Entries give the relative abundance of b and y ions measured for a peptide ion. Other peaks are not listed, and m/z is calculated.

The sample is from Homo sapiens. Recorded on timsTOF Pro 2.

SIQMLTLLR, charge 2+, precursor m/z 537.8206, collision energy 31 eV
288.203|27 <y2>
329.182|43 <b3>
401.287|11 <y3>
460.222|41 <b4>
502.335|66 <y4>
615.419|100 <y5>
746.459|92 <y6>
874.518|54 <y7>

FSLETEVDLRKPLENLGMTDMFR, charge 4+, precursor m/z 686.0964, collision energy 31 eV
235.108|100 <b2>
429.186|62 <y7++>
453.228|40 <y3>
477.234|65 <b4>
568.255|76 <y4>
669.302|56 <y5>
712.339|78 <y12++>
800.343|35 <y6>
857.364|56 <y7>
970.448|52 <y8>
1018.027|65 <y17++>
1082.548|95 <y18++>
1084.491|67 <y9>
1133.072|54 <y19++>
1197.593|17 <y20++>
1213.534|46 <y10>
1423.671|43 <y12>

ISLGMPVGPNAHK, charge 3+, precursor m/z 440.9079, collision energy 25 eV
312.167|34 <y6++>
355.209|76 <y3>
371.229|15 <b4>
410.227|66 <y8++>
475.747|67 <y9++>
504.258|60 <y10++>
566.305|81 <y5>
599.322|16 <b6>
623.326|85 <y6>
722.394|42 <y7>
819.447|100 <y8>
950.488|52 <y9>
1007.509|18 <y10>

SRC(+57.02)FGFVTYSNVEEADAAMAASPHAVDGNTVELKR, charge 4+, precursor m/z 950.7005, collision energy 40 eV
427.703|100 <b7++>
551.240|63 <b4>
603.274|84 <b10++>
608.261|30 <b5>
709.830|53 <b12++>
755.329|48 <b6>
761.902|85 <y14++>
832.939|33 <y16++>
854.398|30 <b7>
898.460|86 <y17++>
916.521|41 <y8>
931.904|62 <b16++>
933.978|58 <y18++>
1027.010|32 <y20++>
1062.529|14 <y21++>
1127.050|15 <y22++>
1191.571|40 <y23++>
1201.654|29 <y11>
1298.127|29 <y25++>
1418.652|21 <b12>
1435.765|15 <y13>

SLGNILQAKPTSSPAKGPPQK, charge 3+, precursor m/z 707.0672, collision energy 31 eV
372.188|14 <b4>
597.828|42 <y12++>
661.875|81 <y13++>
697.394|100 <y14++>
725.430|33 <y7>
761.423|36 <y15++>
797.452|87 <b8>
817.965|78 <y16++>
822.483|49 <y8>
960.039|39 <y19++>
1016.581|33 <y20++>
1297.711|38 <b13>

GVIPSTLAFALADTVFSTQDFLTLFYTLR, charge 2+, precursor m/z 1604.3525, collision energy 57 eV
389.251|65 <y3>
552.314|49 <y4>
668.398|55 <b7>
699.382|20 <y5>
739.435|89 <b8>
812.466|100 <y6>
957.540|51 <b10>
1070.625|18 <b11>
1288.694|18 <y10>
1357.736|89 <b14>
1456.805|42 <b15>
1603.873|18 <b16>
1604.832|45 <y13>
1690.905|89 <b17>

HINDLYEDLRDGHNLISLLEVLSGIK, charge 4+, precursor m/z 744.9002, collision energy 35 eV
365.193|57 <b3>
404.250|26 <y4>
517.334|71 <y5>
593.304|66 <b5>
616.403|57 <y6>
721.339|64 <b12++>
745.445|39 <y7>
789.868|41 <b13++>
846.890|64 <b14++>
858.529|72 <y8>
903.432|33 <b15++>
971.614|70 <y9>
1000.437|32 <b8>
1046.592|29 <y19++>
1058.646|54 <y10>
1171.730|14 <y11>
1181.095|100 <b20++>
1441.671|13 <b12>

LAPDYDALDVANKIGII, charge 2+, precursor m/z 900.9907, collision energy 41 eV
302.207|36 <y3>
415.292|57 <y4>
543.386|85 <y5>
560.271|39 <b5>
657.429|51 <y6>
675.298|38 <b6>
728.466|89 <y7>
746.336|16 <b7>
827.535|100 <y8>
859.420|34 <b8>
942.562|49 <y9>
974.447|38 <b9>
1055.646|69 <y10>
1073.515|57 <b10>
1126.683|38 <y11>
1241.710|51 <y12>
1386.690|16 <b13>
1404.773|21 <y13>
1499.774|62 <b14>
1519.800|34 <y14>
1556.796|66 <b15>
1616.853|85 <y15>

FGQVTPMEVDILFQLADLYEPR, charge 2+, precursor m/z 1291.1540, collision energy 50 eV
333.156|87 <b3>
401.214|78 <y3>
432.224|100 <b4>
533.272|51 <b5>
792.389|36 <y6>
863.426|22 <y7>

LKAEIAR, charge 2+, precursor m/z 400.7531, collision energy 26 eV
175.119|12 <y1>
246.156|4 <y2>
313.223|12 <b3>
359.240|34 <y3>
488.283|33 <y4>
559.320|100 <y5>
626.387|4 <b6>
687.415|17 <y6>

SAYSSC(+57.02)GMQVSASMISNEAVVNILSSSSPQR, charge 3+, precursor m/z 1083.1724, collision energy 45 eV
400.230|62 <y3>
487.262|100 <y4>
574.294|29 <y5>
643.857|59 <y12++>
656.234|56 <b6>
661.326|45 <y6>
713.256|26 <b7>
748.358|73 <y7>
861.442|92 <y8>
900.976|60 <y17++>
972.355|46 <b9>
1071.423|56 <b10>
1088.569|27 <y10>
1158.455|27 <b11>
1187.638|31 <y11>
1286.706|27 <y12>
1376.657|69 <y26++>
1600.829|37 <y15>
1647.681|47 <b16>

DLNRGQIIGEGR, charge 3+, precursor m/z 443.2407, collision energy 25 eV
232.140|25 <y2>
361.183|32 <y3>
418.204|90 <y4>
499.262|27 <b4>
531.289|100 <y5>
550.302|70 <y10++>
556.284|37 <b5>
644.373|67 <y6>
684.342|56 <b6>
797.426|51 <b7>
829.453|40 <y8>